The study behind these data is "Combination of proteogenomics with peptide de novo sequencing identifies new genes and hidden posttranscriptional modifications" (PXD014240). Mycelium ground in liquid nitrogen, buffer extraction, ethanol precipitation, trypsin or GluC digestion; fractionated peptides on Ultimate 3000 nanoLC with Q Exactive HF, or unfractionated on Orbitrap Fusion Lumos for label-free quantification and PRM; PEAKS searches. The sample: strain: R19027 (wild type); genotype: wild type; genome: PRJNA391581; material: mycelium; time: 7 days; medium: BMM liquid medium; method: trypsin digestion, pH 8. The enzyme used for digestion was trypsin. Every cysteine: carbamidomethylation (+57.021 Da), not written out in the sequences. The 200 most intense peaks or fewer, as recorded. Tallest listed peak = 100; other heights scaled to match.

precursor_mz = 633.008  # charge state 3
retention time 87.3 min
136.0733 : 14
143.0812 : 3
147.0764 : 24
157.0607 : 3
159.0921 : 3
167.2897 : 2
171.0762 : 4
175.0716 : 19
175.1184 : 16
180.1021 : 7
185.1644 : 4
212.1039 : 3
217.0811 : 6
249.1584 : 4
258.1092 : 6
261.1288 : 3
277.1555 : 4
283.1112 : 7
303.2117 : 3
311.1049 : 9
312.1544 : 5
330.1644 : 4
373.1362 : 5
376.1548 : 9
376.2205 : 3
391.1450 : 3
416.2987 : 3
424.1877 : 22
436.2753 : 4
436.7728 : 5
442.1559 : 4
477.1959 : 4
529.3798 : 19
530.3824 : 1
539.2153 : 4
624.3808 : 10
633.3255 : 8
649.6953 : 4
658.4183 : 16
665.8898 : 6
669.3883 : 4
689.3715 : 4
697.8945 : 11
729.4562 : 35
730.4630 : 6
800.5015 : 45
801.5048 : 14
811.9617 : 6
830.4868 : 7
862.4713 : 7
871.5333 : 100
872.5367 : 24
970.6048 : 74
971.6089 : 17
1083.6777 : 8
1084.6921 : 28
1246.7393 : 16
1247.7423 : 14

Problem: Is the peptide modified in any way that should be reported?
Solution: The answer is yes: oxidation on M6.

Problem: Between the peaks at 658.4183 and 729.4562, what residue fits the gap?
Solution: The difference is 71.0379, which corresponds to alanine (A), residue mass 71.0371.

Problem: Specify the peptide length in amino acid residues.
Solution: Number of residues: 17.

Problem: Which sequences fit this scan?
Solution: SSTDLM(ox)YLVAAAELLKR - confident

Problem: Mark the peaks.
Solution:
ion	m/z
Y immonium	136.0733
internal-AA	143.0812
a2	147.0764
b2-H2O	157.0607
b2	175.0716
y1	175.1184
internal-TD	217.0811
internal-YL-CO	249.1584
b3-H2O	258.1092
internal-YL	277.1555
internal-M(ox)Y-CO	283.1112
y2	303.2117
internal-M(ox)Y	311.1049
internal-TDL-H2O	312.1544
internal-TDL	330.1644
b4-H2O	373.1362
internal-DLM(ox)	376.1548
internal-YLV	376.2205
b4	391.1450
y3	416.2987
internal-LM(ox)Y	424.1877
y8++	436.2753
y4	529.3798
y4 isotope	530.3824
internal-DLM(ox)Y	539.2153
y5	658.4183
y6	729.4562
y6 isotope	730.4630
y7	800.5015
y7 isotope	801.5048
y8	871.5333
y8 isotope	872.5367
y9	970.6048
y9 isotope	971.6089
y10	1083.6777
y11	1246.7393
y11 isotope	1247.7423